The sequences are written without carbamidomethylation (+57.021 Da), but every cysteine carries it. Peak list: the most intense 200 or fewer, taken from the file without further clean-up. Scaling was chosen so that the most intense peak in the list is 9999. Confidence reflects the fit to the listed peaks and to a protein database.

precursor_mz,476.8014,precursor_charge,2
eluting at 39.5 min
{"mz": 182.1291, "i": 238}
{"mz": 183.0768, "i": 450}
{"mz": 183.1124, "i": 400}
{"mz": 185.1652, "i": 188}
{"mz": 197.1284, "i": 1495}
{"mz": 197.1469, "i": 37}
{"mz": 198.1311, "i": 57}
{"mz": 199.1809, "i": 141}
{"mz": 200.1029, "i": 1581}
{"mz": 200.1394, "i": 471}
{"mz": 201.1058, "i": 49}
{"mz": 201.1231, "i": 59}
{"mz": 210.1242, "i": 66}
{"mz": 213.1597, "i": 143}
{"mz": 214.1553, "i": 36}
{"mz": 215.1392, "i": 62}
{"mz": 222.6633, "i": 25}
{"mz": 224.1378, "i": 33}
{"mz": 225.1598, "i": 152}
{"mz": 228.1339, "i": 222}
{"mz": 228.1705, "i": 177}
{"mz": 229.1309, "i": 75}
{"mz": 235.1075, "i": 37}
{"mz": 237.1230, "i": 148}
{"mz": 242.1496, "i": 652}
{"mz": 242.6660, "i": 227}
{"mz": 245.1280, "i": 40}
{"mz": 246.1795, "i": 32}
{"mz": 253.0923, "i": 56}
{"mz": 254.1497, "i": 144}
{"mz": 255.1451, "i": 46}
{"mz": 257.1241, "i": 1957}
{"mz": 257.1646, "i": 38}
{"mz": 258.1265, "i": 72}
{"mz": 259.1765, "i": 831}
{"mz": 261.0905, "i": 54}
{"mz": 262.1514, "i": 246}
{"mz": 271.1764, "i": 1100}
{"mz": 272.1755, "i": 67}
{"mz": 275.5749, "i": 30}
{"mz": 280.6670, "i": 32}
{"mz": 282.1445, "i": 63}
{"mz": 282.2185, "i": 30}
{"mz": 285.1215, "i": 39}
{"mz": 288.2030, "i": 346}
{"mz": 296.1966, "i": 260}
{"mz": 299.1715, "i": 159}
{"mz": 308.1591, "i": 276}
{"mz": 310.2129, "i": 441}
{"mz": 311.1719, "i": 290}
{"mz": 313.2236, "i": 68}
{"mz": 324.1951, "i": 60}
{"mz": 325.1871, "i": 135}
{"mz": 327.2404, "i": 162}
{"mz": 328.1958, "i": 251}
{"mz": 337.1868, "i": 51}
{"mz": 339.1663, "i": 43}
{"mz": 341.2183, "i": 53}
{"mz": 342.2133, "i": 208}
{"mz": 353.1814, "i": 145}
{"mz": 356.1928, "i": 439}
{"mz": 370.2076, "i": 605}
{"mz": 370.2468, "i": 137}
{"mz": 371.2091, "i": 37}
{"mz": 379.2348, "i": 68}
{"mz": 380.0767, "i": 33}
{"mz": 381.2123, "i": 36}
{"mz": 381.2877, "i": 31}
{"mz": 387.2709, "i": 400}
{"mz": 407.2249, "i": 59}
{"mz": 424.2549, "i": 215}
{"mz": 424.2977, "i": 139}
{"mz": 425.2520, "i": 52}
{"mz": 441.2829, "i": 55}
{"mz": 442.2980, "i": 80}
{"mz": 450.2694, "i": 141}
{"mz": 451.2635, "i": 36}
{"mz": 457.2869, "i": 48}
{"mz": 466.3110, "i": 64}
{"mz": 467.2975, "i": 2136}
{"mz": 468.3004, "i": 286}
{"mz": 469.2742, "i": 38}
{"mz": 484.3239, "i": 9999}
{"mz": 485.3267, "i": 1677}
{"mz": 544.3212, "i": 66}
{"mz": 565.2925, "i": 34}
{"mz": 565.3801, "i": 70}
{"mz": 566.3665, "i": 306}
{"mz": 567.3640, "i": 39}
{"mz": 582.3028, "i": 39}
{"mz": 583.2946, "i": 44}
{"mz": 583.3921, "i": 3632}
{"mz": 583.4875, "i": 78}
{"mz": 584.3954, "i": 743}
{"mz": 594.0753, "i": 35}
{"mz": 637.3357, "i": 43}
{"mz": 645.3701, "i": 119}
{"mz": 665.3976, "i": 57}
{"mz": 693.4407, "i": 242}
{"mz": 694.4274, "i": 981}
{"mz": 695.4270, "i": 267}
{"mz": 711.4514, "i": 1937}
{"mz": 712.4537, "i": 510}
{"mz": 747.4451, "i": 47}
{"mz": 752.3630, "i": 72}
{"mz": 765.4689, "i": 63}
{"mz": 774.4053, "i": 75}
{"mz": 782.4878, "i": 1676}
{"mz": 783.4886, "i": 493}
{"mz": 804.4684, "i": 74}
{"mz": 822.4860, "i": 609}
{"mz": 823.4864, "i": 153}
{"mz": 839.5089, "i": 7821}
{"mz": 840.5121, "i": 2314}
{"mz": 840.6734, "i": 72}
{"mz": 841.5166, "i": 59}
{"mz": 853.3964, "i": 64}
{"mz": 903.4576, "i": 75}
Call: IGAQVPVIR
Estimated confidence: firm
Other contenders: none
Molecular formula: C43H77N13O11; Monoisotopic mass: 951.5866 Da; Matched intensity: 87%; Bond coverage: 7 of 8; From protein: Uncharacterized protein (LMXM_16_1550, E9AQW8); Location: 312-320; Species: Leishmania mexicana; Precursor neutral mass: 951.588 Da; Order taken from the database: I8-R9
Fragment annotation: 185.1652 int(VI-CO), 197.1284 int(VP), 198.1311 int(VP) iso1, 200.1029 int(AQ), 200.1394 int(QV-CO), 201.1058 int(AQ) iso1, 213.1597 int(VI), 214.1553 a3, 224.1378 b3-H2O, 228.1339 int(QV), 242.1496 b3, 242.6660 y4++, 257.1241 int(GAQ), 258.1265 int(GAQ) iso1, 271.1764 y2-NH3, 288.2030 y2, 296.1966 int(VPV), 299.1715 int(AQV), 310.2129 int(PVI), 325.1871 int(QVP), 342.2133 a4, 353.1814 b4-NH3, 356.1928 int(GAQV), 370.2076 b4, 370.2468 y3-NH3, 371.2091 b4 iso1, 387.2709 y3, 424.2549 int(QVPV), 441.2829 a5, 451.2635 b5-H2O, 466.3110 y4-H2O, 467.2975 y4-NH3, 468.3004 y4-NH3 iso1, 469.2742 b5, 484.3239 y4, 485.3267 y4 iso1, 566.3665 y5-NH3, 583.3921 y5, 584.3954 y5 iso1, 665.3976 b7, 694.4274 y6-NH3, 695.4270 y6-NH3 iso1, 711.4514 y6, 712.4537 y6 iso1, 782.4878 y7, 783.4886 y7 iso1, 822.4860 y8-NH3, 823.4864 y8-NH3 iso1, 839.5089 y8, 840.5121 y8 iso1, 841.5166 y8 iso2

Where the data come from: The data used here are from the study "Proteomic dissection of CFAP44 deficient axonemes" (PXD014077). Species sampled: Leishmania mexicana MHOM/GT/2001/U1103. Experimental condition: strain: MHOM/GT/2001/U1103 Cas9 T7; material: flagellar skeletons (axonemes) of promastigotes; genotype: parental (Cas9 T7); extract: detergent- and salt-insoluble flagellar skeleton fraction. Cleavage enzyme: trypsin. Spectra from Q Exactive, fragmentation method HCD.